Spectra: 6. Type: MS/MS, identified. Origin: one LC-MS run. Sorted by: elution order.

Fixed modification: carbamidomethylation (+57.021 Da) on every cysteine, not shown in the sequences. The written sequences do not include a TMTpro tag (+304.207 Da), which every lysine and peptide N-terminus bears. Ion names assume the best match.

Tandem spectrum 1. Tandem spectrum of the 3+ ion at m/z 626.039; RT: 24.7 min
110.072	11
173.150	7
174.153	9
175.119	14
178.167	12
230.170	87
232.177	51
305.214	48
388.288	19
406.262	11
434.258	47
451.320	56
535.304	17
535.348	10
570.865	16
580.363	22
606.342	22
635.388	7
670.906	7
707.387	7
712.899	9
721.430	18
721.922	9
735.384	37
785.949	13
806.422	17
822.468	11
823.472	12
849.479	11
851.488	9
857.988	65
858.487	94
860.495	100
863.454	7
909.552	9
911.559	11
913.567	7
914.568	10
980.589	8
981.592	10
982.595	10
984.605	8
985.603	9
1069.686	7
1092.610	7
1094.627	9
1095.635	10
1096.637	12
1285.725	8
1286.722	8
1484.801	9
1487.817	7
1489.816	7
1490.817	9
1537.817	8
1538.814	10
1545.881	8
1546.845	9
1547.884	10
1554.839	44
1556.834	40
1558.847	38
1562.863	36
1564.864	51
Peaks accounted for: y1 +K 451.320, y2 +E 580.363, y4 +GK 1069.686, y4++ 535.348, y5++ +A 570.865, y6++ +E 635.388, y7++ +A 670.906, y8++ +T 721.430, b1 +E 434.258, b2 +T 535.304, b3 +A 606.342, b4 +E 735.384, b5 +A 806.422, b8++ +GKE 712.899, a1 406.262, a4 707.387, intact tag 305.214
Top hit: ETAEAGKEK selected as M+1
Match probability: 99%

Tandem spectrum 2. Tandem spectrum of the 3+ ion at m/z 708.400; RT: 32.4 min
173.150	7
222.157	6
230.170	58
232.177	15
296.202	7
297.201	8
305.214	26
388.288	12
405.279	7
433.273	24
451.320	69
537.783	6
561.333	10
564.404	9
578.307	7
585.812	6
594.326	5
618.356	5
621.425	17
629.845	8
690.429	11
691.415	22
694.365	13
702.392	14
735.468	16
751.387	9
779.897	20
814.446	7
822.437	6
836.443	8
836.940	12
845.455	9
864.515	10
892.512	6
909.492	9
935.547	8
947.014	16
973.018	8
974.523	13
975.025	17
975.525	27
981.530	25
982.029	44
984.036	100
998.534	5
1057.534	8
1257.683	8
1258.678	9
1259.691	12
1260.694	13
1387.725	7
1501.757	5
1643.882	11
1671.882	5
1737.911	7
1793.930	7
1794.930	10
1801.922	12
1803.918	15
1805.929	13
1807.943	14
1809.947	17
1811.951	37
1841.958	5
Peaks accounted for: y1 +K 451.320, y2 +I 564.404, y3 +G 621.425, y4 +N 735.468, y5 +E 864.515, y6 +A 935.547, b1 +Q 433.273, b2 +Q 561.333, b3 +G 618.356, b7++ 537.783, b8++ +L 594.326, b9 +A 1258.678, b9++ 629.845, b10 +E 1387.725, b10++ 694.365, b11 +N 1501.757, b11++ 751.387, b12++ +G 779.897, b13 +I 1671.882, b13++ 836.443, b5-NH3 814.446, b7-NH3 1057.534, b8-NH3++ 585.812, a1 405.279, a13 1643.882, prec-NH3+++ 702.392, intact tag 305.214, b13++ iso1 836.940, b9 iso1 1259.691, b9 iso2 1260.694
Top hit: QQGGRENLAENGIK selected as M+1
Match probability: 99%

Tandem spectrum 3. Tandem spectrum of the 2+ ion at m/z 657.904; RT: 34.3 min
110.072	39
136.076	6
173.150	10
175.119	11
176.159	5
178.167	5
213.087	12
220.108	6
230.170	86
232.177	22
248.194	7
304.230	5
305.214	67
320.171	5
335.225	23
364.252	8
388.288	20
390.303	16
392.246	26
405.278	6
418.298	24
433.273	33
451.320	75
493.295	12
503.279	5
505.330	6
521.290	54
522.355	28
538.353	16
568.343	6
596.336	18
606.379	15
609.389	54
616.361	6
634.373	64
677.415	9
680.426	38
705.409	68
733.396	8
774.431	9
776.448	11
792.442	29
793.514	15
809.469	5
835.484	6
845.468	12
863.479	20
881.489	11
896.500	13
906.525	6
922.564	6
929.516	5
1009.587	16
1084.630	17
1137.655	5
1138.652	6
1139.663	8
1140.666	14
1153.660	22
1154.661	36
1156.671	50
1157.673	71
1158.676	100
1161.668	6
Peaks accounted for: y1 +K 451.320, y2 +S 538.353, y3 +A 609.389, y4 +A 680.426, y5 +E 809.469, y6 +S 896.500, b1 +I 418.298, b2 +S 505.330, b3 +E 634.373, b4 +A 705.409, b5 +A 776.448, b6 +S 863.479, y5-NH3 792.442, b3-H2O 616.361, b6-H2O 845.468, a1 390.303, a3 606.379, a4 677.415, a6 835.484, intact tag 305.214
Top hit: ISEAASK selected as M+1
Match probability: 99%

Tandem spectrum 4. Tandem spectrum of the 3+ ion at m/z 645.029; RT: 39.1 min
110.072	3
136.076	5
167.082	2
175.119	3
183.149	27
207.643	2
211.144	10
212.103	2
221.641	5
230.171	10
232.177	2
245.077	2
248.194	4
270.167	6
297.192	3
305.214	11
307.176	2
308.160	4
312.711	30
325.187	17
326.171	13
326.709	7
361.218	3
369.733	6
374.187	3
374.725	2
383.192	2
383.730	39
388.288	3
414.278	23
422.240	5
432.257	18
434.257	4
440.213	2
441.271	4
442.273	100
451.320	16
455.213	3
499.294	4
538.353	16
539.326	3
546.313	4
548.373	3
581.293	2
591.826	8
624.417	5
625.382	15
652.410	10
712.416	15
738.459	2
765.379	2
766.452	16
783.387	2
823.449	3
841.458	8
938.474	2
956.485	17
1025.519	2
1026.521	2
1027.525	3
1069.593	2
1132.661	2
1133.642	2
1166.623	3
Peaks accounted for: y1 +K 451.320, y2 +S 538.353, y3 +S 625.382, y4 +S 712.416, y5 +E 841.458, y6 +D 956.485, y8 +PI 1166.623, b1 +H 442.273, b1++ 221.641, b2 +P 539.326, b2++ 270.167, b3 +L 652.410, b3++ 326.709, b4 +N 766.452, b4++ 383.730, b5++ +P 432.257, b7++ +ID 546.313, y5-H2O 823.449, y6-H2O 938.474, b4-H2O++ 374.725, a1 414.278, a3 624.417, a4 738.459, int PL-CO 183.149, int PL 211.144, int NP 212.103, int DE 245.077, int PLN 325.187, int PID 326.171, int PLNP 422.240, int NPID 440.213, int PIDE 455.213, H immonium 110.072, intact tag 305.214
Top hit: HPLNPIDESSSK selected as M+1
Match probability: 99%

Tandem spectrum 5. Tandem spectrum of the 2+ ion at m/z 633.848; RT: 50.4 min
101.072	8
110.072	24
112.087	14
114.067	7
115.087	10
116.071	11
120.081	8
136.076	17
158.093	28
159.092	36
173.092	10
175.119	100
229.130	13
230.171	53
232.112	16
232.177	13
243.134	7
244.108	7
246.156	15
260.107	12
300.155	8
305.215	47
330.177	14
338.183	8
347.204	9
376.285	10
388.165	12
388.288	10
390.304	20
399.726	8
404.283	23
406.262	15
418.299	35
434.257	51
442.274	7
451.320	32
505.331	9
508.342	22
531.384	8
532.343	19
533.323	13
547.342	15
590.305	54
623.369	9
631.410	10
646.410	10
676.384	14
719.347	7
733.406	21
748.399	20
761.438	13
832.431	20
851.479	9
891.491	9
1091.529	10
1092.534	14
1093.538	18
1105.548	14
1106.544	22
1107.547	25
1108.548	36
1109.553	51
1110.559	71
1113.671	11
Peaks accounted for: y1 +R 175.119, y2 +A 246.156, y3 +T 347.204, y5 +GW 590.305, y6 +E 719.347, y7 +I 832.431, b1 +E 434.257, b2 +I 547.342, b3 +E 676.384, b4 +G 733.406, y1-NH3 158.093, y2-NH3 229.130, y3-NH3 330.177, a1 406.262, int IEG 300.155, R-NH3 immonium 112.087, W immonium 159.092, intact tag 305.215
Top hit: EIEGWTAR selected as M+1
Match probability: 99%

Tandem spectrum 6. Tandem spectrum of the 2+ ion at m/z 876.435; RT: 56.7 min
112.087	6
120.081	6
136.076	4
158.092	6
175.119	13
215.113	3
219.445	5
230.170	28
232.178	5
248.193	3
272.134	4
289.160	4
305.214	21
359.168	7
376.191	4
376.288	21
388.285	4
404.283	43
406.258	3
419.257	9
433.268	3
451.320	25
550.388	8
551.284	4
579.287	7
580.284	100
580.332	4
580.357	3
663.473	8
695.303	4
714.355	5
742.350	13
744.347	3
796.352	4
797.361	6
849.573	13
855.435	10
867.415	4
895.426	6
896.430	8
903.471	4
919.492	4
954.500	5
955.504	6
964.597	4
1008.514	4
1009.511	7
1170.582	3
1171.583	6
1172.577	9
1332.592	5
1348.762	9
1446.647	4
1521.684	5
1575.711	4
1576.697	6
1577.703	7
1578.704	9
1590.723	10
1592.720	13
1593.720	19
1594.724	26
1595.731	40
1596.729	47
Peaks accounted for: y1 +R 175.119, y3 +GG 289.160, y4 +S 376.191, y6 +GF 580.284, y7 +D 695.303, y8 +T 796.352, y9 +V 895.426, y10 +I 1008.514, y11 +Y 1171.583, b1 +N 419.257, b2 +C 579.287, b3 +Y 742.350, b4 +I 855.435, b5 +V 954.500, b7 +TD 1170.582, y1-NH3 158.092, y2-NH3 215.113, y3-NH3 272.134, y4-NH3 359.168, a2 551.284, a3 714.355, R-NH3 immonium 112.087, F immonium 120.081, Y immonium 136.076, intact tag 305.214, y8 iso1 797.361, y9 iso1 896.430, b5 iso1 955.504, y10 iso1 1009.511, y11 iso1 1172.577
Top hit: NCYIVTDGFSGGR selected as M+2
Match probability: 99%

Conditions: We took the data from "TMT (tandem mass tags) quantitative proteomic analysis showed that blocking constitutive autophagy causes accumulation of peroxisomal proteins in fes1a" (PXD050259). Species sampled: Arabidopsis thaliana. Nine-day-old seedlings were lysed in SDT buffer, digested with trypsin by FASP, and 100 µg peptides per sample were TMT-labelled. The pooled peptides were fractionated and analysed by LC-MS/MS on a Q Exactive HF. The sample: material: seedlings; medium: MS solid medium. Proteolysis was carried out with trypsin. Acquisition: HCD on Q Exactive HF.